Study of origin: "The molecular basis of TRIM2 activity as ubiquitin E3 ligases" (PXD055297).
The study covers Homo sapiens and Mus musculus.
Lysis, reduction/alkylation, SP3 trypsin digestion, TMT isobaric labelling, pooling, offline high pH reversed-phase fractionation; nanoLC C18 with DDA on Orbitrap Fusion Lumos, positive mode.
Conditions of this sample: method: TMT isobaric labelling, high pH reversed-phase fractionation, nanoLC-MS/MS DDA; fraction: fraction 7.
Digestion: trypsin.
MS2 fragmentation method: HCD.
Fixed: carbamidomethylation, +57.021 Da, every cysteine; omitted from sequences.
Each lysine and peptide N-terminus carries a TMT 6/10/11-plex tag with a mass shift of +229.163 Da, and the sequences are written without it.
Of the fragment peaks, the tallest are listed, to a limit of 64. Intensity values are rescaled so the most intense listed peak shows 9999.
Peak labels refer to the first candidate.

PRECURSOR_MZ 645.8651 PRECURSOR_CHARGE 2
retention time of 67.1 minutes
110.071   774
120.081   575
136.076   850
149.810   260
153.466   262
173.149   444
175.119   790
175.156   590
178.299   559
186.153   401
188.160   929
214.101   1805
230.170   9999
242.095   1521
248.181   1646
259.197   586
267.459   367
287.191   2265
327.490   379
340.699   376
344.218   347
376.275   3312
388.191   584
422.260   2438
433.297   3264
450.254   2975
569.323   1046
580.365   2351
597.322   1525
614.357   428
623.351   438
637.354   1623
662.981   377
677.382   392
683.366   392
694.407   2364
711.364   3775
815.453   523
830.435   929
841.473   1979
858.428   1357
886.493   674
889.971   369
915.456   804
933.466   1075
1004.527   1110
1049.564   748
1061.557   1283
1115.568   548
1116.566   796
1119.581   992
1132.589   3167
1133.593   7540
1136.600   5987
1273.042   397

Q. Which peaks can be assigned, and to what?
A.
376.28	y1+ +K
433.30	y2+ +G
580.37	y3+ +F
694.41	y4+ +N
841.47	y5+ +F
287.19	b1+ +G
450.25	b2+ +Y
597.32	b3+ +F
711.36	b4+ +N
858.43	b5+ +F
915.46	b6+ +G
677.38	y4-NH3+
259.20	a1+
422.26	a2+
569.32	a3+
683.37	a4+
830.44	a5+
637.35	prec-NH3++
120.08	immonium F
136.08	immonium Y
230.17	intact tag

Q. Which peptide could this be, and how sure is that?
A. GYFNFGK (confidence 99%)